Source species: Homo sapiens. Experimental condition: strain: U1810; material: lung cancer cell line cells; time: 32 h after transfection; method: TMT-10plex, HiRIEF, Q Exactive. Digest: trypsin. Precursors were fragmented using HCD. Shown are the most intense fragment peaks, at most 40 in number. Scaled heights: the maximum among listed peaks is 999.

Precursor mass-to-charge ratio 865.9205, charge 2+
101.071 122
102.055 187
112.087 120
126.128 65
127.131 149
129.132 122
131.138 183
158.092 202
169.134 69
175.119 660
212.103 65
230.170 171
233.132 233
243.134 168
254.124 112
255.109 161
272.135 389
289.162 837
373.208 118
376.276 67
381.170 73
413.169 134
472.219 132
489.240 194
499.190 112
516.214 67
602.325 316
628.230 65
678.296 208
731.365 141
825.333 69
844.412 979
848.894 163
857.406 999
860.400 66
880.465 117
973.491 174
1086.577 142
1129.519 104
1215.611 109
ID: [Carbamyl]-SNRDELELELAENR (99%)
Modifications: carbamylation on the N-terminus; Formula: C69H115N23O29; Calculated mass: 1729.8231 Da; Bond coverage: 8 of 13; Protein: Nuclear mitotic apparatus protein 1 (NUMA1, Q14980); Precursor neutral mass: 1729.826 Da
Ion assignments: 857.41 p-NH3++, 289.16 y2, 175.12 y1, 272.14 y2-NH3, 602.33 y5, 158.09 y1-NH3, 489.24 y4, 102.06 immonium E, 973.49 y8, 243.13 internal-EL, 1086.58 y9, 731.37 y6, 472.22 y4-NH3, 112.09 immonium R-NH3, 499.19 b4-NH3, 1215.61 y10, 1129.52 b9, 516.21 b4, 628.23 b5-NH3